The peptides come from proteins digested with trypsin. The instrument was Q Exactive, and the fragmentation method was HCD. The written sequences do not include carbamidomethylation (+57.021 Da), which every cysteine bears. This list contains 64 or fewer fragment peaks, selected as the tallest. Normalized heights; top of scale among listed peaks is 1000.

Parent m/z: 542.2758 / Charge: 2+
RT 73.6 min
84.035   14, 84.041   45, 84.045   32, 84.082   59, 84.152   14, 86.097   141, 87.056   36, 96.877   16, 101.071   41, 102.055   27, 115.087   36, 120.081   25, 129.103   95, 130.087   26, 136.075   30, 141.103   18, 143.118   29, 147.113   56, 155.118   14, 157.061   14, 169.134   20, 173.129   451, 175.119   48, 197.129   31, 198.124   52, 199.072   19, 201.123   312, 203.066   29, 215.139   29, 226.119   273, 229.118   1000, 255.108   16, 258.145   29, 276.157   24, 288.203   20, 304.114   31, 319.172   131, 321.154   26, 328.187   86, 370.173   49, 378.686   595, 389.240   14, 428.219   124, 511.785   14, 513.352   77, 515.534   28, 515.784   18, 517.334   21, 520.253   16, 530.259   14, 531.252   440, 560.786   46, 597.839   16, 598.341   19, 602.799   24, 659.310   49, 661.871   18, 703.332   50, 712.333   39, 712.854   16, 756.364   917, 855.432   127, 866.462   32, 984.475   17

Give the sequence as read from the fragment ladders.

With m/z 542.2758 and charge 2+, the precursor has a neutral mass of 1082.537 Da.

y-ion series, C-terminus onward, starting at 19.018 (water plus a proton):
y1 175.119: +156.101 = R
y3 319.172: +144.053 = maybe G + S; order not shown
y5 531.252: +212.080 = maybe D + P; order not shown
y6 659.310: +128.058 = Q
y7 756.364: +97.054 = P
y8 855.432: +99.068 = V
y9 984.475: +129.043 = E
From the last y ion up to MH+: 99.07 = V

b ions read from the N-terminal end; the starting point is a proton (1.007):
b2 229.118: +228.111 = maybe D + L/I, or E + V, or M + P; order not shown
b3 328.187: +99.069 = V

Combined: VEVPQ<gap 212.080><gap 144.053>R. These steps give only the mass of each gap.

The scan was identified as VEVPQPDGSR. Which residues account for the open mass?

Gap 212.080 -> PD (212.080)
Gap 144.053 -> GS (144.053)
The peptide's calculated mass is 1082.536 Da.

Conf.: very high, 99%
Identified fragments:
y1: 175.119
y3: 319.172
y5: 531.252
y6: 659.310
y7: 756.364
y7^2: 378.686
y8: 855.432
y8^2: 428.219
y9: 984.475
b2: 229.118
b3: 328.187
y6-H2O^2: 321.154
y7-NH3^2: 370.173
a2: 201.123
VP-CO internal: 169.134
VP internal: 197.129
PQ-CO internal: 198.124
PQ internal: 226.119
immonium E-H2O: 84.045
immonium Q: 101.071
immonium E: 102.055